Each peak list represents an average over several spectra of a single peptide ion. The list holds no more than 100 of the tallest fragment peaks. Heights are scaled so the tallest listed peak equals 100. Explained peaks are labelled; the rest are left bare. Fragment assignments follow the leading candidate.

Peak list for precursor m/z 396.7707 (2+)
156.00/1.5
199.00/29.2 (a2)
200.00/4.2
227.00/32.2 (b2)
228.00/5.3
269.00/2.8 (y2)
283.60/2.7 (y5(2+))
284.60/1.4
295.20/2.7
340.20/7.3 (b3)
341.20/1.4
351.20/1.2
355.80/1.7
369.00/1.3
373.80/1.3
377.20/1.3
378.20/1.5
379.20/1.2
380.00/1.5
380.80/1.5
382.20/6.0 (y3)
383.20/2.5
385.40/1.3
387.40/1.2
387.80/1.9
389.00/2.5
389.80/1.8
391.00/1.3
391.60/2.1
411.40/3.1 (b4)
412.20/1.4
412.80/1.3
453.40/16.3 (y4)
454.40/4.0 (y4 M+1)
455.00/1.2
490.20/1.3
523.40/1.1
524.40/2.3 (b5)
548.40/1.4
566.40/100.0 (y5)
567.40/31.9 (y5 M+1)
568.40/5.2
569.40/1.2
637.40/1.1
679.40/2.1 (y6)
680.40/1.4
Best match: LLLAILH (99%)
Mods: none; Formula: C39H69N9O8; Order taken from the database: L6-H7

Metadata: organism=Danio rerio. The peptide ions were fragmented by CID. The fragment scans are low resolution (about ±0.5 m/z).